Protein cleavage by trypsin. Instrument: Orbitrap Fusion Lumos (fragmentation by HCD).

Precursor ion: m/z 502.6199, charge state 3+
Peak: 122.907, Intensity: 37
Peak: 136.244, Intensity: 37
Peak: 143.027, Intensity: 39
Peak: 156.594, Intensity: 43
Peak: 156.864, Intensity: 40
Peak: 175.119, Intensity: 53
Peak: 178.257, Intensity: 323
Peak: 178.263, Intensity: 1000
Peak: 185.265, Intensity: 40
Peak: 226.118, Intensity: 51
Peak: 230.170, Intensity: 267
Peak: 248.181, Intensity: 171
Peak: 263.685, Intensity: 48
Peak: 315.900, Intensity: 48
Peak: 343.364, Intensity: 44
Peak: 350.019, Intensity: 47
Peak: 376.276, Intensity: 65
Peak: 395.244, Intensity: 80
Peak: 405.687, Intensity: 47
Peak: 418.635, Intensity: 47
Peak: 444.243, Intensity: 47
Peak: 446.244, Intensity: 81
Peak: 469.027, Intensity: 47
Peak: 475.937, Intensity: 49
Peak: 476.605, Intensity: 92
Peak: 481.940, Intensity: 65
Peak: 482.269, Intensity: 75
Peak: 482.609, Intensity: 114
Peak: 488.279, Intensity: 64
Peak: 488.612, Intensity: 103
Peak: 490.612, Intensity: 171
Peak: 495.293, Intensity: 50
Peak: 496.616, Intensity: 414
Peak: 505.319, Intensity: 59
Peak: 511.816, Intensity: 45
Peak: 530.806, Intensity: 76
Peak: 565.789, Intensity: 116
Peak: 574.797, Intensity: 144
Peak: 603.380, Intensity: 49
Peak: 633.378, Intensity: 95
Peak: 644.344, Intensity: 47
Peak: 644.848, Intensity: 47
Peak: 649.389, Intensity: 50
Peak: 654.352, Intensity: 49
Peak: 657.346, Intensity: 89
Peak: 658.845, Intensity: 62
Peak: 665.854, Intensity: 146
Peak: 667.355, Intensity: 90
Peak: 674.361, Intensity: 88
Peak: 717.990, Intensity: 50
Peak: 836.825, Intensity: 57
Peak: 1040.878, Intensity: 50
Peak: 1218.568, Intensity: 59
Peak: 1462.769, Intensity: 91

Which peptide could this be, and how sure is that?
[TMT6plex]-TDRDRQEK[TMT6plex] (prob. 0.98)

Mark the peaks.
230.17  tag ion
376.28  y1
395.24  y4^2
444.24  y5-NH3^2
446.24  b2
496.62  prec-H2O^3
505.32  y2
530.81  y6^2
565.79  b7^2
633.38  y3

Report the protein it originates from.
NADH dehydrogenase [ubiquinone] 1 beta subcomplex subunit 4 (Ndufb4, G3HAI5), residues 107 to 114.

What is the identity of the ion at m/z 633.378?
It is y3 at m/z 633.378: the last 3 residues (QEK), charge 1+.